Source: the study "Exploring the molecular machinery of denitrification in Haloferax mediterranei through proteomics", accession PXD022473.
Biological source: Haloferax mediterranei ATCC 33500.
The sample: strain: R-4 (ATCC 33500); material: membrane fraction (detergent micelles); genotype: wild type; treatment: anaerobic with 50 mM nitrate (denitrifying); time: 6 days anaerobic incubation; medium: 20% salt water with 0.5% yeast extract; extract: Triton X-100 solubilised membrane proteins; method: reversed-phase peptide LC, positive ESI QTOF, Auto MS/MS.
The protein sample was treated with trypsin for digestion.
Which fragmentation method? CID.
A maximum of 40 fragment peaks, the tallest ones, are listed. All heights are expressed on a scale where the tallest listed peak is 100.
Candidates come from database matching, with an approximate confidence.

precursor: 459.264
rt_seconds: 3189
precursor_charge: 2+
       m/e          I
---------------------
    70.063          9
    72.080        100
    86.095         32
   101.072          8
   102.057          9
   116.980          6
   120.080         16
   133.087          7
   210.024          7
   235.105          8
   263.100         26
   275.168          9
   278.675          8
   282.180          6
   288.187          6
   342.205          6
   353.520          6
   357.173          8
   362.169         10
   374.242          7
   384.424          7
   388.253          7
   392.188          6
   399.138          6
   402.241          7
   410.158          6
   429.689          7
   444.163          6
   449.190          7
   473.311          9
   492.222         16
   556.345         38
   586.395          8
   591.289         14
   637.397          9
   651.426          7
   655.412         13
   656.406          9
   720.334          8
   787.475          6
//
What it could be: {"FDVPAIQK": "80%"}
Measured neutral mass: 916.513 Da
Ion assignments: imm. P (70.063), imm. V (72.080), imm. L/I (86.095), imm. F (120.080), a2 (235.105), b2 (263.100), y2 (275.168), y5(2+) (278.675), internal PAI (282.180), b3 (362.169), y3 (388.253), y5 (556.345), y6 (655.412)